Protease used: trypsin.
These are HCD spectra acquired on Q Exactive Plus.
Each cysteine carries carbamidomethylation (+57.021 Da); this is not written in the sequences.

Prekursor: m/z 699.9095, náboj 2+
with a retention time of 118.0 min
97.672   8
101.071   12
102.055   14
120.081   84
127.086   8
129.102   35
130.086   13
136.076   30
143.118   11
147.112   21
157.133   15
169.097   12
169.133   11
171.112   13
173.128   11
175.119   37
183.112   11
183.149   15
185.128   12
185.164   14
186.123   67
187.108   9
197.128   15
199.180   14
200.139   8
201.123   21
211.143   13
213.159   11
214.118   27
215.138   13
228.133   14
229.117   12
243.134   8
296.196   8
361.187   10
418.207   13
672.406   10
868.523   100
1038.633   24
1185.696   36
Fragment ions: 175.119 -> y1, 672.406 -> y6, 868.523 -> y8, 1038.633 -> y10, 1185.696 -> y11, 214.118 -> b2, 361.187 -> b3, 418.207 -> b4, 186.123 -> a2, 143.118 -> internal GL-CO, 157.133 -> internal AL-CO, 169.133 -> internal PV-CO, 171.112 -> internal GL, 183.149 -> internal LP-CO, 185.128 -> internal AL, 197.128 -> internal PV, 201.123 -> internal LN[+0.9840]-CO, 211.143 -> internal LP, 229.117 -> internal LN[+0.9840], 296.196 -> internal PVV, 120.081 -> imm F
Candidate sequences: {"NVFGLPVVVALN[+0.9840]R": 0.95}
Theoretical neutral mass: 1397.8031 Da
Explained intensity: 67%
Backbone bonds with an ion: 6 of 12
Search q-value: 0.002
Order not fixed by the main ion series: N1-V2, P6-V7, V8-N12